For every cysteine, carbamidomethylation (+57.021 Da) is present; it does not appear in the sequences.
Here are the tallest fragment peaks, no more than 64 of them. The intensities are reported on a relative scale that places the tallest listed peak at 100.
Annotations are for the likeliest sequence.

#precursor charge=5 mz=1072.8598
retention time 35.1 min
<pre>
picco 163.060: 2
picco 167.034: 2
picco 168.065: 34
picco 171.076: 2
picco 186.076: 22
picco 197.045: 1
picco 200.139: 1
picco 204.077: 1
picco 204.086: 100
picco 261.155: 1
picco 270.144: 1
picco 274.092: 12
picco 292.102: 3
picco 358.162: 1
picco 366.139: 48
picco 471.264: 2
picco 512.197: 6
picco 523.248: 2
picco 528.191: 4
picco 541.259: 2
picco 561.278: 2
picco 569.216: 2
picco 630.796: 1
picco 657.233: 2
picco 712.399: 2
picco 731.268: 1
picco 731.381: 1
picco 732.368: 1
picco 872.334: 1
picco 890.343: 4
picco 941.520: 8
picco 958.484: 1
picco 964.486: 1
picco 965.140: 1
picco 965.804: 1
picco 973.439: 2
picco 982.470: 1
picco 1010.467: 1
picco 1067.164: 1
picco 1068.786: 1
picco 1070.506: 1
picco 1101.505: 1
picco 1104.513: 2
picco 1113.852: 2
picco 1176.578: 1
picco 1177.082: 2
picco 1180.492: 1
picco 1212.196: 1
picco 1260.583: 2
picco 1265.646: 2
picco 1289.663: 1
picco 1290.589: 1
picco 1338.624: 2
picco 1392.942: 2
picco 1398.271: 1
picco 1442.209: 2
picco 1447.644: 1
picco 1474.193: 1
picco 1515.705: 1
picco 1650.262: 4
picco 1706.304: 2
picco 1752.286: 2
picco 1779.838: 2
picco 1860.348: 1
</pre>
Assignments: no ion series assigned
Best hit: no peptide assigned
Measured neutral mass: 5359.263 Da

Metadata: Proteins were cut into peptides with trypsin. Fragmentation = HCD.